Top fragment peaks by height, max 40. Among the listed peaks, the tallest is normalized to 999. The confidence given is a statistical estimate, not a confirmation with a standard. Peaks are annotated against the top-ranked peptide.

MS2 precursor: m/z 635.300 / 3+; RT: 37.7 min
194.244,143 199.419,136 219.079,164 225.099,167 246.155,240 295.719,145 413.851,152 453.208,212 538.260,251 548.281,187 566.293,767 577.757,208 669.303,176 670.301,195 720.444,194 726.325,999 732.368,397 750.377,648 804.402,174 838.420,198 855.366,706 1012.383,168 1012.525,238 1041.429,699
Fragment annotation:
246.155 → y2
538.260 → y4
669.303 → y5
726.325 → y6
855.366 → y7
1041.429 → y9
577.757 → y10++
225.099 → b2
453.208 → b4
566.293 → b5
750.377 → b7
548.281 → b5-H2O
732.368 → b7-H2O
Match: HSVELPSLGEEGMEYAR (99%)
Mods: none | Elemental formula: C81H126N22O29S | Intensity explained: 75% | Species: Chaetomium thermophilum | Measured neutral mass: 1902.878 Da | Order not shown by the fragments: H1-S2, V3-E4, P6-S7, G9-E10, E14-Y15, A16-R17

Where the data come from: The sample analysed here came from Thermochaetoides thermophila. The sample: material: purified mitochondrial complex I. Enzyme: trypsin. Instrument: Orbitrap Fusion Lumos; fragmentation: HCD.